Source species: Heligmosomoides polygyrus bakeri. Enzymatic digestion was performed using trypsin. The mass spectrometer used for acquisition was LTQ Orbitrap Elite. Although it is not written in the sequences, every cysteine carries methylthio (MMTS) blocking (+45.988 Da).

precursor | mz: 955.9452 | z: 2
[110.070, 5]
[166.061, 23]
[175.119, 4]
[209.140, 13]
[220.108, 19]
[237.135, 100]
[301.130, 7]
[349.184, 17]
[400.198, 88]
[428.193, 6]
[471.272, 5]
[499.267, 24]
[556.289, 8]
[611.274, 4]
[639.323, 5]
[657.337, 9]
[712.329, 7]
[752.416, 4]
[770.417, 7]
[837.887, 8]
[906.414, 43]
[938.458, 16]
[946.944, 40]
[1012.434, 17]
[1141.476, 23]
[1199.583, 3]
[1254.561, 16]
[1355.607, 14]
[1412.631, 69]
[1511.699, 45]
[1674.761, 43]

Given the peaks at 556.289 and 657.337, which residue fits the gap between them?
The step is 101.048; threonine (T) has residue mass 101.048 and matches it.

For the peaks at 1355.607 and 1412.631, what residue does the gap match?
The two peaks differ by 57.024; this matches glycine (G), residue mass 57.021.

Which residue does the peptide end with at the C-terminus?
It is arginine (R).

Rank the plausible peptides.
{"VHYVGTLENGETFDSSR": 0.99}

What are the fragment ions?
imm H (110.070), y1 (175.119), a2 (209.140), b2 (237.135), internal HY (301.130), y3 (349.184), b3 (400.198), a4 (471.272), b4 (499.267), b5 (556.289), y5 (611.274), b6-H2O (639.323), b6 (657.337), y6 (712.329), b7-H2O (752.416), b7 (770.417), y15++ (837.887), y16++ (906.414), p-H2O++ (946.944), y9 (1012.434), y10 (1141.476), y11 (1254.561), y12 (1355.607), y13 (1412.631), y14 (1511.699), y15 (1674.761)

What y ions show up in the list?
y1, y3, y5, y6, y9, y10, y11, y12, y13, y14, y15 and y16.

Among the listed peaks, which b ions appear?
b2, b3, b4, b5, b6 and b7.

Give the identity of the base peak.
m/z: 237.135 | Ion: b2 | Description: the first 2 residues (VH), charge 1+